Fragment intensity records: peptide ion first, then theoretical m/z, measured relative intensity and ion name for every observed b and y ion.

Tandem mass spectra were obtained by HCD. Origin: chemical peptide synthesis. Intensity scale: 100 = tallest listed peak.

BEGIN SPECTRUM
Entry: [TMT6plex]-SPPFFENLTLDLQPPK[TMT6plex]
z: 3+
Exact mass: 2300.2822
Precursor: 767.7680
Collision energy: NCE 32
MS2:
ion at 237.168, 5 <y(2)^2>
ion at 285.694, 28 <y(3)^2>
ion at 317.202, 6 <b(1)>
ion at 376.276, 36 <y(1)>
ion at 414.255, 1 <b(2)>
ion at 473.328, 27 <y(2)>
ion at 570.381, 100 <y(3)>
ion at 658.376, 21 <b(4)>
ion at 698.440, 6 <y(4)>
ion at 805.445, 19 <b(5)>
ion at 811.524, 2 <y(5)>
ion at 926.551, 5 <y(6)>
ion at 934.487, 16 <b(6)>
ion at 1039.635, 2 <y(7)>
ion at 1048.530, 16 <b(7)>
ion at 1140.683, 2 <y(8)>
ion at 1161.614, 10 <b(8)>
ion at 1262.662, 4 <b(9)>
ion at 1375.746, 2 <b(10)>
ion at 1490.773, 6 <b(11)>
ion at 1603.857, 3 <b(12)>
ion at 1731.916, 2 <b(13)>
END SPECTRUM

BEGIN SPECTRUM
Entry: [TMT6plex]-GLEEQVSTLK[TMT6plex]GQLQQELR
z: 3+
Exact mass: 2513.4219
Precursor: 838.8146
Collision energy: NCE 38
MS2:
ion at 175.119, 76 <y(1)>
ion at 287.192, 27 <b(1)>
ion at 288.203, 100 <y(2)>
ion at 400.276, 33 <b(2)>
ion at 417.246, 9 <y(3)>
ion at 529.318, 56 <b(3)>
ion at 545.304, 15 <y(4)>
ion at 658.361, 53 <b(4)>
ion at 664.896, 27 <y(9)^2>
ion at 673.363, 19 <y(5)>
ion at 721.438, 18 <y(10)^2>
ion at 771.962, 29 <y(11)^2>
ion at 772.458, 90 <b(10)^2>
ion at 786.419, 95 <b(5)>
ion at 800.969, 18 <b(11)^2>
ion at 815.478, 36 <y(12)^2>
ion at 864.998, 72 <b(12)^2>
ion at 885.488, 36 <b(6)>
ion at 914.505, 10 <y(7)>
ion at 921.540, 21 <b(13)^2>
ion at 929.041, 21 <y(14)^2>
ion at 971.527, 66 <y(8)>
ion at 972.520, 34 <b(7)>
ion at 985.570, 29 <b(14)^2>
ion at 993.563, 25 <y(15)^2>
ion at 1049.599, 16 <b(15)^2>
ion at 1058.084, 15 <y(16)^2>
ion at 1073.568, 9 <b(8)>
ion at 1114.120, 30 <b(16)^2>
ion at 1114.626, 37 <y(17)^2>
ion at 1170.662, 36 <b(17)^2>
ion at 1186.652, 10 <b(9)>
ion at 1328.785, 11 <y(9)>
ion at 1441.869, 5 <y(10)>
ion at 1629.948, 6 <y(12)>
END SPECTRUM

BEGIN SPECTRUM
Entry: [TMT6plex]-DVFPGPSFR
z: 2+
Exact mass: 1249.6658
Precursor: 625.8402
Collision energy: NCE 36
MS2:
ion at 175.119, 41 <y(1)>
ion at 322.187, 6 <y(2)>
ion at 330.677, 2 <y(6)^2>
ion at 345.197, 79 <b(1)>
ion at 409.219, 2 <y(3)>
ion at 444.266, 66 <b(2)>
ion at 506.272, 9 <y(4)>
ion at 591.334, 100 <b(3)>
ion at 660.346, 60 <y(6)>
ion at 688.387, 6 <b(4)>
ion at 745.408, 50 <b(5)>
ion at 807.415, 26 <y(7)>
ion at 906.483, 60 <y(8)>
ion at 929.493, 9 <b(7)>
ion at 1076.561, 7 <b(8)>
END SPECTRUM

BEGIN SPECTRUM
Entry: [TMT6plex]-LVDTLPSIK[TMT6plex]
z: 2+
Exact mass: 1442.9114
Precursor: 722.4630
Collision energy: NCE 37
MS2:
ion at 343.254, 43 <b(1)>
ion at 376.276, 37 <y(1)>
ion at 442.323, 21 <b(2)>
ion at 489.360, 10 <y(2)>
ion at 557.350, 60 <b(3)>
ion at 576.392, 6 <y(3)>
ion at 658.397, 40 <b(4)>
ion at 673.445, 100 <y(4)>
ion at 771.481, 40 <b(5)>
ion at 786.529, 11 <y(5)>
ion at 868.534, 2 <b(6)>
ion at 887.576, 24 <y(6)>
ion at 955.566, 6 <b(7)>
ion at 1002.603, 14 <y(7)>
ion at 1068.650, 4 <b(8)>
ion at 1101.672, 14 <y(8)>
END SPECTRUM

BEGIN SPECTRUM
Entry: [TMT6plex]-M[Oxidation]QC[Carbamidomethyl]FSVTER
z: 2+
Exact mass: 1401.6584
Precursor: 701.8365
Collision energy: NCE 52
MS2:
ion at 175.119, 100 <y(1)>
ion at 304.162, 15 <y(2)>
ion at 377.206, 6 <b(1)>
ion at 405.209, 8 <y(3)>
ion at 504.278, 9 <y(4)>
ion at 505.264, 4 <b(2)>
ion at 591.310, 6 <y(5)>
ion at 665.295, 3 <b(3)>
ion at 738.378, 11 <y(6)>
ion at 898.409, 3 <y(7)>
ion at 899.395, 1 <b(5)>
ion at 1026.467, 3 <y(8)>
ion at 1099.511, 1 <b(7)>
END SPECTRUM